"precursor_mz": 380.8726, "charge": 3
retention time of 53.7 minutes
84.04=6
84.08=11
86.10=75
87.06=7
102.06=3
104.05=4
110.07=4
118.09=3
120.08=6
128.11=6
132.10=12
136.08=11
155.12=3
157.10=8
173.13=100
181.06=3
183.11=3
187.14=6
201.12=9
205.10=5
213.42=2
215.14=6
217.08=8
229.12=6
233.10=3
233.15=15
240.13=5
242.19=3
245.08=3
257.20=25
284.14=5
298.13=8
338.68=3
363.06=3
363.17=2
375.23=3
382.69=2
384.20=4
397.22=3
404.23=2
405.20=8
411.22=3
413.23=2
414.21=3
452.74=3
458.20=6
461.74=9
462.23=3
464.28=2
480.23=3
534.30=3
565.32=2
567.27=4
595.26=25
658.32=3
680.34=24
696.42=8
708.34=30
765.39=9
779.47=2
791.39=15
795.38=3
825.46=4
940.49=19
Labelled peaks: y1 (132.10), y2 (233.15), y6 (696.42), y7 (825.46), y7++ (413.23), y8 (940.49), b2 (201.12), b6 (658.32), b7 (795.38), y2-H2O (215.14), y7-H2O++ (404.23), y8-H2O++ (461.74), y8-NH3++ (462.23), b2-H2O (183.11), a2 (173.13), internal DE-CO (217.08), internal LD (229.12), internal DE (245.08), internal DEGR (458.20), internal GRHL (464.28), internal EGRH (480.23), E-H2O immonium (84.04), L/I immonium (86.10), E immonium (102.06), H immonium (110.07)
Assignment: SLDEGRHLTL (99%)
Precursor error: +2.2 ppm; Bonds covered: 7 of 9; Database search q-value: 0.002; Protein: Roquin-2 (RC3H2, Q9HBD1); Protein's organism: Homo sapiens

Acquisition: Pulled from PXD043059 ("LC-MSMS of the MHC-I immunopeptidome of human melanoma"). In terms of species, the sample is from Homo sapiens. Recorded for this sample: extract: MHC class I immunoprecipitated peptides. The peptides were analyzed without enzymatic digestion. Acquisition was done on orbitrap.